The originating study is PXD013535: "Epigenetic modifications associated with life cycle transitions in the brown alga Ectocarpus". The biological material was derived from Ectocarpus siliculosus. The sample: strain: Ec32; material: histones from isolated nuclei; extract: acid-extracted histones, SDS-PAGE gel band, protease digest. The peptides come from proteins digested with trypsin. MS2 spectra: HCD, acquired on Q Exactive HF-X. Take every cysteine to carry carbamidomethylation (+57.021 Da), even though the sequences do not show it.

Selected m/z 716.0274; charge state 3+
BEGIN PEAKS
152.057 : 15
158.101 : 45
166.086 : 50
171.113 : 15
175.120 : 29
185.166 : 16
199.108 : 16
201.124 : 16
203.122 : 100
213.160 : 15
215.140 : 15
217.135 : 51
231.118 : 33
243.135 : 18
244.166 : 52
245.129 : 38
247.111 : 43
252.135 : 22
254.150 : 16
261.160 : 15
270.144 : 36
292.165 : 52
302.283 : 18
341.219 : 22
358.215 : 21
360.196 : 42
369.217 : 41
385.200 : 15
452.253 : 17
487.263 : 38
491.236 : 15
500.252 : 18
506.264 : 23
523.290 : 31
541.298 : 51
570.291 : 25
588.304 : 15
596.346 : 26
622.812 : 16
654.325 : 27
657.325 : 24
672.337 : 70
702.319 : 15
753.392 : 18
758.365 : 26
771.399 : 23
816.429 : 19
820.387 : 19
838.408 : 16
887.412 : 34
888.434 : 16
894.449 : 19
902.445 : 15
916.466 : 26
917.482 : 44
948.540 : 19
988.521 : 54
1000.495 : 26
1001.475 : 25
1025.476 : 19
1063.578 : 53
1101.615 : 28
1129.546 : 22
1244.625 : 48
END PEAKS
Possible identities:
1. MVPTAVTAMPFLETSYYKP, 99%
Formula: C100H152N20O28S2 | Monoisotopic mass: 2145.0526 Da | Bonds covered: 10 of 18 | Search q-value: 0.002 | Protein: Aminomethyltransferase (Esi_0046_0033, D7G1U3) | Protein's organism: Ectocarpus siliculosus
Ion assignments: a2 = 203.122, b2 = 231.118, y2 = 244.166, int(PTA-H2O) = 252.135, int(PTA) = 270.144, int(PFL) = 358.215, b5 = 500.252, int(PTAVTA) = 541.298, y4 = 570.291, int(PFLET) = 588.304, y10++ = 622.812, y5 = 657.325, b8-H2O = 753.392, y6 = 758.365, b8 = 771.399, y7 = 887.412, b9 = 902.445, y8 = 1000.495, y9-H2O = 1129.546, y10 = 1244.625